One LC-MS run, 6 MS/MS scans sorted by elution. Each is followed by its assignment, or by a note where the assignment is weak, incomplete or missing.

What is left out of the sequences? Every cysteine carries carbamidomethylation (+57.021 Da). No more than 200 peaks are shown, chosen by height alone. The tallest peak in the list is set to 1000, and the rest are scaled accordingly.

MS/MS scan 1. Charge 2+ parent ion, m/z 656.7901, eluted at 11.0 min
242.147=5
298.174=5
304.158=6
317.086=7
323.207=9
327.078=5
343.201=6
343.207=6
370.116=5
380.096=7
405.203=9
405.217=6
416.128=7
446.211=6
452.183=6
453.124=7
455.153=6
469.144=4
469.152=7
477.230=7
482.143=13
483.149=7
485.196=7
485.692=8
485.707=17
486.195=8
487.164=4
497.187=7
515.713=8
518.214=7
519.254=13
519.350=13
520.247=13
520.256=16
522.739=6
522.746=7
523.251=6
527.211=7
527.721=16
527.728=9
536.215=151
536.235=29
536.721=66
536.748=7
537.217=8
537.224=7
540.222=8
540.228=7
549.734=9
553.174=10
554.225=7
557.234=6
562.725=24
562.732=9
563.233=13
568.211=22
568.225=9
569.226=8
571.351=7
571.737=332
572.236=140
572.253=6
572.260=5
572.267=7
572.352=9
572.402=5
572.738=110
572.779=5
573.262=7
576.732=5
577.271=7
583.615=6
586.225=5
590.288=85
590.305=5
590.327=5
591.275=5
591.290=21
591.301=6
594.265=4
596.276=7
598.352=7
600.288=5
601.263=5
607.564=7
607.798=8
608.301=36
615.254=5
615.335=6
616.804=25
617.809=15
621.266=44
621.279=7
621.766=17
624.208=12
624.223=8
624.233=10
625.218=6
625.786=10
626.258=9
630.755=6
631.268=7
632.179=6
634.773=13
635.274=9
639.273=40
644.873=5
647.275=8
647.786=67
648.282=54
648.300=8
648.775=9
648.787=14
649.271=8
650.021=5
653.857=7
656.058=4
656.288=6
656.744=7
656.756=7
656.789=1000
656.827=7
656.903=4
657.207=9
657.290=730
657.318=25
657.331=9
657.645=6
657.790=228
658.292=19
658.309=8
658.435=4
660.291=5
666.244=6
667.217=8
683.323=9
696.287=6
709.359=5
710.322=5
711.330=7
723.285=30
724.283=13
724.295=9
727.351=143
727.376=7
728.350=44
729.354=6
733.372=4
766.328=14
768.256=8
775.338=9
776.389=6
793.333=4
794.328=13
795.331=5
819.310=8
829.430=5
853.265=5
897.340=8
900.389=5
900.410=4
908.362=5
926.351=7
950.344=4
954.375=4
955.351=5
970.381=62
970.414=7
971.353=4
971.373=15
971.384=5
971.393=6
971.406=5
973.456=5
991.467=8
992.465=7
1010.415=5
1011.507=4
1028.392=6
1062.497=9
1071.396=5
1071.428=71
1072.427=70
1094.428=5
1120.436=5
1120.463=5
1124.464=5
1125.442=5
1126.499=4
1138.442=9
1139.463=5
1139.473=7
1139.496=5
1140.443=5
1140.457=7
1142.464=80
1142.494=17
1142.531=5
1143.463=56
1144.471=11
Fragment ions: p++ 656.789; y9++ 571.737; y8++ 536.215; y6+ 727.351; y9++ isotope 572.236; y5+ 590.288; y9+ 1142.464; y8+ 1071.428; y8+ isotope 1072.427; p-H2O++ 647.786; y8++ isotope 536.721; y7+ 970.381; y9+ isotope 1143.463; p-H2O++ isotope 648.282; y10++ 621.266; y6+ isotope 728.350; b6+ 723.285; b5-H2O+ 568.211; y10++ isotope 621.766; a7+ 766.328; p-H2O++ 2nd isotope 648.787; y4+ 519.254; b7+ 794.328; b6+ isotope 724.283; int. TY(ph)H 482.143; y9+ 2nd isotope 1144.471; y9-H2O++ 562.732; b6+ isotope 724.295; y3+ 405.203; b10+ 1138.442; p-H3PO4++ 607.798; y7++ isotope 486.195; y7++ 485.692; y8-H2O++ 527.211; int. TY(ph)H isotope 483.149; y8++ 2nd isotope 537.224; y5-NH3+ 573.262; y6+ 2nd isotope 729.354; b4+ 343.201; y2+ 304.158; y6-NH3+ 710.322; b10-H2O+ 1120.436; y9-NH3+ 1125.442; b7+ isotope 795.331; b5+ 586.225; b8+ 908.362; b3+ 242.147; y9-H2O+ 1124.464
Ranking:
  AVATY(ph)HANTER | 99%
Modifications: phosphorylation on Y5
Share of listed intensity explained: 55%
Backbone bonds with an ion: 10 of 10
Protein match: SWI/SNF-related matrix-associated actin-dependent regulator of chromatin subfamily A member 4 (SMARCA4, P51532)
Neutral mass: 1311.566 Da
Stretches of unproven order: none

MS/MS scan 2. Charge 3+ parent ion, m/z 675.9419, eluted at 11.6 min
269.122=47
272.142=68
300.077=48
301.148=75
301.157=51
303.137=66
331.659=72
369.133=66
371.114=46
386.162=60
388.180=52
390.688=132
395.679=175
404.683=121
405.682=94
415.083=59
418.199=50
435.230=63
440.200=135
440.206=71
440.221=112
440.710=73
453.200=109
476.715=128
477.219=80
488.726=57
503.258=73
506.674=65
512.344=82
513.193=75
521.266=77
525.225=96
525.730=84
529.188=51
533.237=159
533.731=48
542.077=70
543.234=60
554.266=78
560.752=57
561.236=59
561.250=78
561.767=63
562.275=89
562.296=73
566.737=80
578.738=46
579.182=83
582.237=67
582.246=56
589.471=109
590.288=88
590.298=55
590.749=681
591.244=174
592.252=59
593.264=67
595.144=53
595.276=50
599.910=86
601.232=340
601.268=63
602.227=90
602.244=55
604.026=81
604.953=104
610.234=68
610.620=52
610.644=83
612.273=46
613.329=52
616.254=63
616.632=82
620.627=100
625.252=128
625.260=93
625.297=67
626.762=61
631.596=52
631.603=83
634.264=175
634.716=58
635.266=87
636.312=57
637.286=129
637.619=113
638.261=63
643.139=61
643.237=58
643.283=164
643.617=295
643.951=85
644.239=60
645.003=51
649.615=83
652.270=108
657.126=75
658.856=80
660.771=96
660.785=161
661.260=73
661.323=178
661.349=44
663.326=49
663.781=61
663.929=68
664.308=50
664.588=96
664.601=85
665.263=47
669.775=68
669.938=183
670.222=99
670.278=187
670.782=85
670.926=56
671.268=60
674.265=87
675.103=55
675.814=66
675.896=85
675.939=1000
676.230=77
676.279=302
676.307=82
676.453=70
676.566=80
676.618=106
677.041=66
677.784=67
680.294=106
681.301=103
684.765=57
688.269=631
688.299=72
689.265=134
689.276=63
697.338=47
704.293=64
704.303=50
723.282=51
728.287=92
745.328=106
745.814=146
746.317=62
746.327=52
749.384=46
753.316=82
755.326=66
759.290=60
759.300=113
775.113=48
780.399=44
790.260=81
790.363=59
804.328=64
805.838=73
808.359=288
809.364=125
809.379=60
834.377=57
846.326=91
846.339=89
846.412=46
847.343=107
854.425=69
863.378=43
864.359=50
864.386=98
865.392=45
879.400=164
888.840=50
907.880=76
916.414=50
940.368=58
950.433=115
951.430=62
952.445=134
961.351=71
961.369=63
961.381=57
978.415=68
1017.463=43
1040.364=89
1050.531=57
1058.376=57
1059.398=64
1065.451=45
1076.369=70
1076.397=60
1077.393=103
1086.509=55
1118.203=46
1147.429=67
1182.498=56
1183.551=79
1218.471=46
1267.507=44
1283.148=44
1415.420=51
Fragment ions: p+++ 675.939; b11++ 590.749; y6+ 688.269; y5+ 601.232; p+++ isotope 676.279; p-H3PO4+++ isotope 643.617; b7+ 808.359; p-H2O+++ isotope 670.278; p-H2O+++ 669.938; y7-H3PO4+ 661.323; b12++ 634.264; b7-H2O++ 395.679; p-H3PO4+++ 643.283; b8+ 879.400; b10++ 533.237; b8++ 440.200; b7+ isotope 809.364; b7++ 404.683; b9+ 950.433; y7+ 759.300; b6+ 680.294; y11-H3PO4++ 525.225; b13-H2O++ 660.771; b12-H2O++ 625.260; y8+ 846.339; y6-H3PO4+ 590.288; p-H3PO4+++ 2nd isotope 643.951; y11-H3PO4++ isotope 525.730; y12-H3PO4++ isotope 561.250; y5-H3PO4+ 503.258; b13-NH3++ 661.260; b16-NH3++ 805.838; y9+ 961.351; y10+ 1076.369; y10-H3PO4+ 978.415; b13++ 669.775; b11-NH3++ 582.237; b5+ 593.264; y11+ 1147.429; b14-H2O++ 704.293; y6+ isotope 689.276; b9+ isotope 951.430; y15-NH3++ 759.290; b7-H2O+ 790.363; y12-H3PO4++ 560.752; y10-H2O+ 1058.376; int. TSQA 388.180; y3-H3PO4+ 301.157; y13-NH3++ 665.263; y12+ 1218.471; b10+ 1065.451; b12+ 1267.507; y9-H3PO4+ 863.378
Ranking:
  YRGDTSQAADDSASTTGS(ph)R | 65%
  YRGDTSQAADDSASTT(ph)GSR | 15%
  YRGDTSQAADDSAS(ph)TTGSR | 10%
  YRGDTSQAADDSAST(ph)TGSR | 5%
These differ only in where the modification sits.
Protein match: Zinc finger and BTB domain-containing protein 1 (ZBTB1, Q9Y2K1)
Neutral mass: 2024.804 Da

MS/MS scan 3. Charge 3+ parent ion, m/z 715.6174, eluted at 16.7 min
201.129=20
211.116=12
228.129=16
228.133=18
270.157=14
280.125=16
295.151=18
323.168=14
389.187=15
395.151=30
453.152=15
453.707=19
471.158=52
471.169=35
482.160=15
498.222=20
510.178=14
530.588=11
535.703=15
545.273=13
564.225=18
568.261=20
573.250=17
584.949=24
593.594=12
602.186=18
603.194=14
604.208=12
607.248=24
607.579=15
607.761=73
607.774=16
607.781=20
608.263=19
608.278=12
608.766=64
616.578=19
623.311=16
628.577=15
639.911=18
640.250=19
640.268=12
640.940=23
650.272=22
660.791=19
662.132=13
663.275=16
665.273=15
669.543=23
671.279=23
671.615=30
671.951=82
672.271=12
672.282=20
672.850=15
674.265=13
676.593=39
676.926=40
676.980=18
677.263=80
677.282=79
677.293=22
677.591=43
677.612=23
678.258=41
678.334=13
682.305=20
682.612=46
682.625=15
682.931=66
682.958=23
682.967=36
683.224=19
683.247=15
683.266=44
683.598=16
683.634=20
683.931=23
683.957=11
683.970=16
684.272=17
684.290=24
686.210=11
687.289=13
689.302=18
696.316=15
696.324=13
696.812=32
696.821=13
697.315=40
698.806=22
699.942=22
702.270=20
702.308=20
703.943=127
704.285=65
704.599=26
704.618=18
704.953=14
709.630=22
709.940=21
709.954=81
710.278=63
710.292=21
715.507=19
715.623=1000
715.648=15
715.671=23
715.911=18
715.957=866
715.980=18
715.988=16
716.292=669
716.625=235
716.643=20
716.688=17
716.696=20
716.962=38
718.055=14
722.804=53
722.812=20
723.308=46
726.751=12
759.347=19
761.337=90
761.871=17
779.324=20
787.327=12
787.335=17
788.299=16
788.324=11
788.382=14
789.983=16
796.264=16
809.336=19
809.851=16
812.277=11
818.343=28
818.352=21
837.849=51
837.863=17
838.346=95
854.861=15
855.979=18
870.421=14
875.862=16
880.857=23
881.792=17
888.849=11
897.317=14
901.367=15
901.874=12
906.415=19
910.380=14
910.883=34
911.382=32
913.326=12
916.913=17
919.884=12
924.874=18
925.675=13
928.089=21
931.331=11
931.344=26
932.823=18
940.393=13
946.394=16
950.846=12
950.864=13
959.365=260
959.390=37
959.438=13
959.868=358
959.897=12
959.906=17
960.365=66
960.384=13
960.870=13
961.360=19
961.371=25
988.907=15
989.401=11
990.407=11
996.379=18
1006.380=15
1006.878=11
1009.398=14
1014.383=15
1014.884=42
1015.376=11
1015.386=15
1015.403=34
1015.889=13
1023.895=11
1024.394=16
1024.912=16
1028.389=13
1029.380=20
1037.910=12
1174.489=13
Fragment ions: p+++ 715.623; y13++ isotope 959.868; y13++ 959.365; y12++ isotope 838.346; y8++ 607.761; y13++ 2nd isotope 960.365; y10++ 722.804; y12++ 837.849; y10++ isotope 723.308; y14-NH3++ 1014.884; b3+ 471.169; b7+ 931.344; p-H3PO4+++ 682.958; p-NH3+++ 709.940; y8++ isotope 608.263; y13+++ isotope 640.250; b2+ 228.133; y13+++ 639.911; y11++ 787.335; y9-H2O++ 663.275; y14-NH3++ isotope 1015.386; y14-H2O++ 1014.383; b3-H2O+ 453.152; b5-H2O+ 683.247; y13++ 3rd isotope 960.870; y14-NH3++ 2nd isotope 1015.889; b8+ 1028.389; b7-H2O+ 913.326; y13-NH3++ 950.846
Ranking:
  VQY(ph)TETEPY(ph)HNYRER | 60%
  VQY(ph)TETEPYHNY(ph)RER | 25%
These differ only in where the modification sits.
Protein match: Zinc finger CCCH domain-containing protein 18 (ZC3H18, Q86VM9)
Neutral mass: 2143.830 Da

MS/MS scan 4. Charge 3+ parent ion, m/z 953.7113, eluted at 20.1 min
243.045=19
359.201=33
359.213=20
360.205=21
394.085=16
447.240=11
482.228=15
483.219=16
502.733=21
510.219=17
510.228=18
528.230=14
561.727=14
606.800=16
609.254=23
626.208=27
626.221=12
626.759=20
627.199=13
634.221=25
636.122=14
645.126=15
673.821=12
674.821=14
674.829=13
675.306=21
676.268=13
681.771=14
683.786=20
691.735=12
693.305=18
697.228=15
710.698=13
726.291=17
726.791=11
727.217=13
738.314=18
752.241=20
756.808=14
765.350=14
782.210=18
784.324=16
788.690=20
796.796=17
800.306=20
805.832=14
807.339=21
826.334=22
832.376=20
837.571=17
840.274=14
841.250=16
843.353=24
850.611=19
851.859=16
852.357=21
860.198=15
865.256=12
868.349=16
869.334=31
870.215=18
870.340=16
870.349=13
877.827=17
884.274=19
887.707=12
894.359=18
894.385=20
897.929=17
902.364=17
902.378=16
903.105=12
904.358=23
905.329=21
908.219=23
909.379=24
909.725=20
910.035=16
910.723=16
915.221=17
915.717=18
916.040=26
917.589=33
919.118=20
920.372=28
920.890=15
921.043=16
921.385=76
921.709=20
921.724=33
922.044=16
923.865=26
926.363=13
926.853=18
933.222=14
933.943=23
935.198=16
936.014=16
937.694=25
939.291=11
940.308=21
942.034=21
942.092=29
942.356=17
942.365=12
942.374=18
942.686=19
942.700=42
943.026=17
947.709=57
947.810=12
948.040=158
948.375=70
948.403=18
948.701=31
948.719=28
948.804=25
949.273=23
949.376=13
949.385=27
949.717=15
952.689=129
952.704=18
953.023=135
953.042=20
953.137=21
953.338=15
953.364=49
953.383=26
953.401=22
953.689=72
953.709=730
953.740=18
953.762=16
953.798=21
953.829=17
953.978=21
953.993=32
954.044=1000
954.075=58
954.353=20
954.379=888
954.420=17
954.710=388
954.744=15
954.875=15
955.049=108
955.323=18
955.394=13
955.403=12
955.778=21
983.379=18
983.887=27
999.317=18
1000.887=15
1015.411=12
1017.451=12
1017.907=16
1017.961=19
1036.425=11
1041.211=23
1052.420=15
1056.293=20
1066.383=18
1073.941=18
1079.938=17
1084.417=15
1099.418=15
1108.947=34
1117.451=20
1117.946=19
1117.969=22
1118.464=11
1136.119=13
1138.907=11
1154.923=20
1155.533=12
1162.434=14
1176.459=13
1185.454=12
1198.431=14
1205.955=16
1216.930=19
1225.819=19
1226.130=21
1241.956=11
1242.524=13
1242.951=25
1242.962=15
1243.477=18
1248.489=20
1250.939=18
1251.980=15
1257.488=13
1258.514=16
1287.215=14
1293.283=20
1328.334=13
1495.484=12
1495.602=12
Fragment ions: p+++ 953.709; p-NH3+++ 948.040; p-NH3+++ isotope 948.375; p-H2O+++ 947.709; y20-NH3++ 1108.947; y3+ 359.201; b15++ 869.334; b5+ 626.208; b17++ isotope 983.887; y15-NH3++ 843.353; y15++ isotope 852.357; y7+ 807.339; y8+ 894.385; b20-H2O++ 1154.923; y22-H2O++ 1248.489; y20++ 1117.451; y20++ isotope 1117.946; y6+ 693.305; b17++ 983.379; y19++ 1073.941; b22++ 1250.939; y13++ 726.291; b14-NH3++ 796.796; y15++ 851.859; b18-H2O++ 1017.907; p-H3PO4+++ 921.043; y16++ 902.378; b5-H3PO4+ 528.230; y10++ 561.727; b21-H2O++ 1198.431; b16++ 926.363; y6-NH3+ 676.268; y22++ 1257.488; y13++ isotope 726.791; b8-H2O+ 939.291; b22-H2O++ 1241.956
Ranking:
  ETDS(ph)LSDEVTHNSNQNNSNCSSPSR | 55%
  ET(ph)DSLSDEVTHNSNQNNSNCSSPSR | 30%
These differ only in where the modification sits.
Protein match: Erbin (ERBIN, Q96RT1)
Neutral mass: 2858.112 Da

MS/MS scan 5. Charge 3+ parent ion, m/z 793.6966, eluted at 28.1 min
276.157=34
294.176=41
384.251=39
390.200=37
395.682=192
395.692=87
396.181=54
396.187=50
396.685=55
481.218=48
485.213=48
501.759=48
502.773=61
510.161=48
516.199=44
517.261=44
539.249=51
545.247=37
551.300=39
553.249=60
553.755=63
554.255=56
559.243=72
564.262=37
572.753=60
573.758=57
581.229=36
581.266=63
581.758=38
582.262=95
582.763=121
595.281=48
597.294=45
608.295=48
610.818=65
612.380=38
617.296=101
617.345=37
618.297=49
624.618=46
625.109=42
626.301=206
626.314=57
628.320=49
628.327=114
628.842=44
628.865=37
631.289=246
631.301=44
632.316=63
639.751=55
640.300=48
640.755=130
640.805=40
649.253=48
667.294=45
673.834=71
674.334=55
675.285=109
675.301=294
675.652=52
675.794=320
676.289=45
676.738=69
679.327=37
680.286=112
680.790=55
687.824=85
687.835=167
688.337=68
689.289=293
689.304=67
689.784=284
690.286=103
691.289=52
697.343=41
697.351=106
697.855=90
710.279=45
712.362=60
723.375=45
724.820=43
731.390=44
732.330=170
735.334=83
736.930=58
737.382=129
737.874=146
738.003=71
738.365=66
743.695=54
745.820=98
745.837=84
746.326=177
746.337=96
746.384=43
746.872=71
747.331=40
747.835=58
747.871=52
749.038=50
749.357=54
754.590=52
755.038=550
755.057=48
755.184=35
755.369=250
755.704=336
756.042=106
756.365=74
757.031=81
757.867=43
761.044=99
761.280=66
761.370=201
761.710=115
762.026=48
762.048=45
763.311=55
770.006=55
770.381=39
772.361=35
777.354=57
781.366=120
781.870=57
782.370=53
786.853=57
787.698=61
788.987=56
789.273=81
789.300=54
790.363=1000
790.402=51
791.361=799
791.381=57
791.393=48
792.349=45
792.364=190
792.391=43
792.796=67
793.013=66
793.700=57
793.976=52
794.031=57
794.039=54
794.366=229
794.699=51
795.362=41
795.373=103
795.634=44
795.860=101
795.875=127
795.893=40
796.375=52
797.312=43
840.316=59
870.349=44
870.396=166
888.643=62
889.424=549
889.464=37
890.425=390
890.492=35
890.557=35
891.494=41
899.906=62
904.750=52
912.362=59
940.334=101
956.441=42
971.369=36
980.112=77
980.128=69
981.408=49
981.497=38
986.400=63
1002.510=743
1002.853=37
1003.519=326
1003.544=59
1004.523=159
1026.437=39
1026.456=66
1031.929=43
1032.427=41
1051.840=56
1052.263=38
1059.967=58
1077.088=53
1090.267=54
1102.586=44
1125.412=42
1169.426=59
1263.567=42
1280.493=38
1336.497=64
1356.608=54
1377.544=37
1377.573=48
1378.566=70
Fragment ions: y7+ 790.363; y7+ isotope 791.361; y9+ 1002.510; y8+ 889.424; y8+ isotope 890.425; y9+ isotope 1003.519; y6-H2O+ 675.301; b13++ 689.289; b13++ isotope 689.784; y7++ 395.682; b8+ 870.396; y9+ 2nd isotope 1004.523; y12++ 628.327; b13-H2O++ 680.286; b13++ 2nd isotope 690.286; p-H3PO4+++ 761.044; y14-H2O++ 746.337; b14++ 745.837; b13+ isotope 1378.566; b10-H3PO4+ 1026.456; b5+ 581.266; y17++ 899.906; p-H2O+++ 787.698; b20++ 1059.967; b15-NH3++ 786.853; p+++ 793.700; p+++ isotope 794.031; b12++ 639.751; b13-H2O++ isotope 680.790; p+++ isotope 794.039; y7++ isotope 396.181; y7++ isotope 396.187; b13-H3PO4++ 640.300; y9++ 501.759; b13+ 1377.573; b15-H3PO4++ 746.384; b13-H3PO4++ isotope 640.805; y10++ 551.300; y3+ 390.200; y5+ 564.262; y7-H2O+ 772.361
Ranking:
  NDHLTSTTSS(ph)PGVIVPESSENK | 65%
  NDHLTSTTS(ph)SPGVIVPESSENK | 25%
These differ only in where the modification sits.
Protein match: Geminin (GMNN, O75496)
Neutral mass: 2378.068 Da

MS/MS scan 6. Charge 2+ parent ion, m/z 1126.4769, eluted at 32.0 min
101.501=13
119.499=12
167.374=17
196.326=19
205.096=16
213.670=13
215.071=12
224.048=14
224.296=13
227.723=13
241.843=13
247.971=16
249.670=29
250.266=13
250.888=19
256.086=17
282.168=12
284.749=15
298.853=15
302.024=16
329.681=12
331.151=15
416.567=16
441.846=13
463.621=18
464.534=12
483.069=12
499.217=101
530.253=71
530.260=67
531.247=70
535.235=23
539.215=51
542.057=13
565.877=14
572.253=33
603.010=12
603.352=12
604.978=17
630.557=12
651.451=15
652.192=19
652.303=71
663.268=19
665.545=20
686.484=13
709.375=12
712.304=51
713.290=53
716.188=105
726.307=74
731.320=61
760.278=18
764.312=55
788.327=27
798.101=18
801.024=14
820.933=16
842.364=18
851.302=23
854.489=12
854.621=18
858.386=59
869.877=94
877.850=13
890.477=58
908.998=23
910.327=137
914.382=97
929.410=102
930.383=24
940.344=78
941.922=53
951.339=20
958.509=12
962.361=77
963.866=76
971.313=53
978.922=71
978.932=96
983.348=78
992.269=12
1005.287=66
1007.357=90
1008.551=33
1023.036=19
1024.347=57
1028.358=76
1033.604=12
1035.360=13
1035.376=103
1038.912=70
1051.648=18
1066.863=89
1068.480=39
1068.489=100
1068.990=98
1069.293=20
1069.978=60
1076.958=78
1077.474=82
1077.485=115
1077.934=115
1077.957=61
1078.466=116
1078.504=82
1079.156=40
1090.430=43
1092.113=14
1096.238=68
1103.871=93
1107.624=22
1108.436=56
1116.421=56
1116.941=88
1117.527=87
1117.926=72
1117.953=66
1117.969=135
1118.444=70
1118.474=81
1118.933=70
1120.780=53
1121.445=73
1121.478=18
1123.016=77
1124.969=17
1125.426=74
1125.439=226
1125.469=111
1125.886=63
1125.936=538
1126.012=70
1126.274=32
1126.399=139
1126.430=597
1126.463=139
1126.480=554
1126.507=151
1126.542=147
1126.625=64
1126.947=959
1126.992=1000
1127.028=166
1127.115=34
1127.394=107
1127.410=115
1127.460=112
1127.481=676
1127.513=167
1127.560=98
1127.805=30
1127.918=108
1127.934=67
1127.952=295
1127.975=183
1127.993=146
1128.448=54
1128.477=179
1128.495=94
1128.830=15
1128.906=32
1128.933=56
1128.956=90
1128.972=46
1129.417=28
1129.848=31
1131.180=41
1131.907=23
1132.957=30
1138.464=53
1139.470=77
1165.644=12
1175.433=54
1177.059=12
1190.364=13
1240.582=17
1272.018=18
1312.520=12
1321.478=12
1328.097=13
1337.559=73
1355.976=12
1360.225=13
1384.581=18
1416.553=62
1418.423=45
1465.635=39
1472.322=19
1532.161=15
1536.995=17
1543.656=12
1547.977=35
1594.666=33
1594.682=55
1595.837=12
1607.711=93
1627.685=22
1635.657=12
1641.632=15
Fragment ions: p-NH3++ 1117.969; p-H3PO4++ 1077.485; b10+ 929.410; p-NH3++ isotope 1118.474; y9+ 1139.470; y9-H2O+ 1121.445; y4+ 530.260; b9+ 858.386; b7-NH3+ 713.290; b7-H2O+ 712.304; y13+ 1465.635; b5+ 572.253
Ranking:
  QWEAGSAGAASPEELAS(ph)PEER | 80%
  QWEAGSAGAAS(ph)PEELASPEER | 10%
These differ only in where the modification sits.
Protein match: Kelch repeat and BTB domain-containing protein 11 (KBTBD11, O94819)
Neutral mass: 2250.939 Da

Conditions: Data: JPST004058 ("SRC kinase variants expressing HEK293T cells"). Species of origin: Homo sapiens. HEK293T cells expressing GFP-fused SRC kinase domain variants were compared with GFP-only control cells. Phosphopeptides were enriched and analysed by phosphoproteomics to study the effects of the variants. Sample details: strain: HEK293T; material: cell lysate; extract: TiO2 phosphopeptide enrichment. Proteolysis was carried out with trypsin.